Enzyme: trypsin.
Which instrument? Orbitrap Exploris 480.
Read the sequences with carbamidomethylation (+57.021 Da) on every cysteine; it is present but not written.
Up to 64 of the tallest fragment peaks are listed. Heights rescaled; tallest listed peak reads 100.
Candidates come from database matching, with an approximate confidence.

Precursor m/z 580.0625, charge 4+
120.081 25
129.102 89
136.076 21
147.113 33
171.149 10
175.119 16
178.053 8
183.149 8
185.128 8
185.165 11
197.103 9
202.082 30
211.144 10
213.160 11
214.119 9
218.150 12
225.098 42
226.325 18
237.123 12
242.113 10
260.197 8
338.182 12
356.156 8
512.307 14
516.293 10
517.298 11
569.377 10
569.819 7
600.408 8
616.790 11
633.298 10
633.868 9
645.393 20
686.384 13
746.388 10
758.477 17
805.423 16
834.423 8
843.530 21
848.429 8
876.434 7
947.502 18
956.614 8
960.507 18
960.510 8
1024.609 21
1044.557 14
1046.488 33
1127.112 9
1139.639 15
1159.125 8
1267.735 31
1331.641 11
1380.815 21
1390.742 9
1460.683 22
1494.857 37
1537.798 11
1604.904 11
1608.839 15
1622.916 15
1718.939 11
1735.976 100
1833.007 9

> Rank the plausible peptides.
SHLM[Oxidation]YAVREEVEVLKEQIK [0.99]

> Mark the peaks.
y1-18 129.102
imm(Y) 136.076
y1 147.113
a2 197.103
b2 225.098
y2 260.197
b3 338.182
y4 517.298
b10(2+) 616.790
y5 645.393
y6 758.477
b11 1331.641
b12 1460.683
b14-64 1608.839
y15 1833.007

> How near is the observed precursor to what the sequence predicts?
Theory gives m/z 580.0610; the error is then +2.6 ppm.

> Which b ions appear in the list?
b2, b3, b10, b11 and b12.

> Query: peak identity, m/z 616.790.
The peak at m/z 616.790 is the ion b10(2+), which here means the first 10 residues (SHLMYAVREE), charge 2+.